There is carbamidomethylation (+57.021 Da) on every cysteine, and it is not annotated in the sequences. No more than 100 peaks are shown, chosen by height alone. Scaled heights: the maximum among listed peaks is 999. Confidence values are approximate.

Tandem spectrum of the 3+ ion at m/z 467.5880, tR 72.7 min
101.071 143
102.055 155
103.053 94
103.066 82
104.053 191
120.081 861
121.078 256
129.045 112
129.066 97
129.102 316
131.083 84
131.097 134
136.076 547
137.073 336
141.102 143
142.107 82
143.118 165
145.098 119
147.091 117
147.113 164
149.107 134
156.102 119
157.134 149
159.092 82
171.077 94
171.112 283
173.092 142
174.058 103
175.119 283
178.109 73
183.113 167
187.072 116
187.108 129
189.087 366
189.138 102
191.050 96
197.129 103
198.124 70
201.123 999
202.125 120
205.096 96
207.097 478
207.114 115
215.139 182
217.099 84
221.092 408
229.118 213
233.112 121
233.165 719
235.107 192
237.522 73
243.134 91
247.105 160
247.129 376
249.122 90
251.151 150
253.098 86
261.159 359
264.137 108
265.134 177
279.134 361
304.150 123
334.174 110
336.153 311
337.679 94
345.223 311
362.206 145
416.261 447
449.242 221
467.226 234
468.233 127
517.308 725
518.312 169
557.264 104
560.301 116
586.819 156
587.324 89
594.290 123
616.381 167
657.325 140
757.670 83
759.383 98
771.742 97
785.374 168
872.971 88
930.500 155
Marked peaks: 175.12 -> y1, 345.22 -> y3, 416.26 -> y4, 517.31 -> y5, 616.38 -> y6, 930.50 -> y9, 586.82 -> y11(2+), 229.12 -> b2, 657.33 -> b6, 785.37 -> b7, 201.12 -> a2, 101.07 -> Q immonium, 102.06 -> E immonium, 202.13 -> a2 M+1, 518.31 -> y5 M+1, 587.32 -> y11(2+) M+1
Potential peptides:
1) DINKGEQVTAGLR	99%
Mods: none
Calculated monoisotopic mass: 1399.7419 Da
Mass error: +0.2 ppm
Explained intensity: 26%
Backbone bonds with an ion: 8 of 12
Protein match: Adenylyl cyclase-associated protein (LOC112281372, A9T3S4)
Location: 300-312
Species: Physcomitrium patens
Precursor neutral mass: 1399.742 Da
Residues whose order the peaks leave open: D1-I2, N3-K4, G5-E6, G11-L12

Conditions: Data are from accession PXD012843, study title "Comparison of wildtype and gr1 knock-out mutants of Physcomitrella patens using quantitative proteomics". Biological source: Physcomitrium patens. Experimental condition: material: protonema; treatment: high light; time: 1 h; mixed genotypes: wild type background (plastid roGFP2 sensor line) and gr1 knockout. The protease used was trypsin. Instrument used: Q Exactive. Fragmentation used: HCD.